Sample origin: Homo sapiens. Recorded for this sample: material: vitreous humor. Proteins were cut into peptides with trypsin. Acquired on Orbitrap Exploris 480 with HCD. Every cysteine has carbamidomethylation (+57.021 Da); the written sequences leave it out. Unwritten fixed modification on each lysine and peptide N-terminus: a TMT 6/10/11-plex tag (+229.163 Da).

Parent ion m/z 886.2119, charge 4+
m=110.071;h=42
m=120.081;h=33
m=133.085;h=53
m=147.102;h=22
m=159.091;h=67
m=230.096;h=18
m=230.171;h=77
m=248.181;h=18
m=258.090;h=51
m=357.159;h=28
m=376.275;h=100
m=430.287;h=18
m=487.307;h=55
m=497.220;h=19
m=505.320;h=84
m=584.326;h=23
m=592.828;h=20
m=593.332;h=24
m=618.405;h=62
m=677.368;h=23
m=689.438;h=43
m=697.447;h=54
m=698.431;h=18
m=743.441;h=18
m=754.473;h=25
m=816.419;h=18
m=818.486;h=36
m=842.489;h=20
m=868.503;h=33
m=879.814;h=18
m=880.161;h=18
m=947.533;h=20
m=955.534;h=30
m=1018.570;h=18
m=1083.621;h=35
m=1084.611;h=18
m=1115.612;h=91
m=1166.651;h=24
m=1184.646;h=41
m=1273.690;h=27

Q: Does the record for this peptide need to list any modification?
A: Yes, the peptide has deamidation on Q27.

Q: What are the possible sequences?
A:
1. SLGPLGGGSQTWEGSGVLPCVGTPAEQ(deam)ALEK | 99%

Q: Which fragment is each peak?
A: 376.275 [y1+], 1115.612 [y8+], 505.320 [y2+], 230.171 [tag ion], 159.091 [imm W], 618.405 [y3+], 487.307 [b3+], 697.447 [b5+], 258.090 [internal PC], 689.438 [y4+], 1184.646 [b11+], 818.486 [y5+], 1083.621 [b10+], 868.503 [b8+], 955.534 [b9+], 357.159 [internal PCV], 1273.690 [y10+], 754.473 [b6+], 1166.651 [b11-H2O+], 947.533 [y6+], 1018.570 [y7+], 430.287 [b2+], 230.096 [internal PC-CO]

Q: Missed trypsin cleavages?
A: None present.

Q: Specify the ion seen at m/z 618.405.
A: Ion: y3+. m/z: 618.405. Corresponds to the last 3 residues (LEK), charge 1+.

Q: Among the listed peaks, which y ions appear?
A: y1, y2, y3, y4, y5, y6, y7, y8 and y10.